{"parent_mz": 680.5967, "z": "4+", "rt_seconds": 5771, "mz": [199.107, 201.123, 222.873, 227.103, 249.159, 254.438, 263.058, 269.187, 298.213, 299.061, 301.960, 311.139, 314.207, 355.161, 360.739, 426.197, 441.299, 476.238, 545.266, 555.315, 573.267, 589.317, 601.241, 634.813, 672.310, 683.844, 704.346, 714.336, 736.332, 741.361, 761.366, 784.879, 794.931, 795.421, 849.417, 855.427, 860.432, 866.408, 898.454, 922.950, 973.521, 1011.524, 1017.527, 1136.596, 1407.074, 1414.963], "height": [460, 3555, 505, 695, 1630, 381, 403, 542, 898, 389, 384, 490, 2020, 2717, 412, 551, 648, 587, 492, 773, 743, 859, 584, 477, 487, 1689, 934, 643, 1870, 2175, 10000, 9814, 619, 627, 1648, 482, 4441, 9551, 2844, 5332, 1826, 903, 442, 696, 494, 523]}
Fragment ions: 476.238 -> y4, 589.317 -> y5, 704.346 -> y6, 761.366 -> y7, 860.432 -> y8, 973.521 -> y9, 1136.596 -> y10, 298.213 -> b3, 555.315 -> b6, 898.454 -> b9, 1011.524 -> b10, 201.123 -> y2-NH3, 355.161 -> internal-PEQ, 426.197 -> internal-PEQA, 573.267 -> internal-PEQAF, 736.332 -> internal-PEQAFY
Possible peptides:
* AILAGELDDLPEQAFYLVGDIEEAK, probability 90%
Chemical formula: C123H191N27O42
Theoretical neutral mass: 2718.3640 Da
Explained intensity: 43%
Bond coverage: 11 of 24
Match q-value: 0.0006
Species: Synechocystis sp.
Neutral mass: 2718.358 Da
Residues the ladder does not order: A1-L3, A4-E6, L7-D9, P11-F15, E22-K25

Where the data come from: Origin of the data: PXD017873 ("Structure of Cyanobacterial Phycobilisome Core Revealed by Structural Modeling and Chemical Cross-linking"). Species of origin: Synechocystis sp. PCC 6803 substr. GT-S. Sample conditions: treatment: BS3 chemical cross-linking. Protein cleavage by trypsin. Recorded on Q Exactive HF.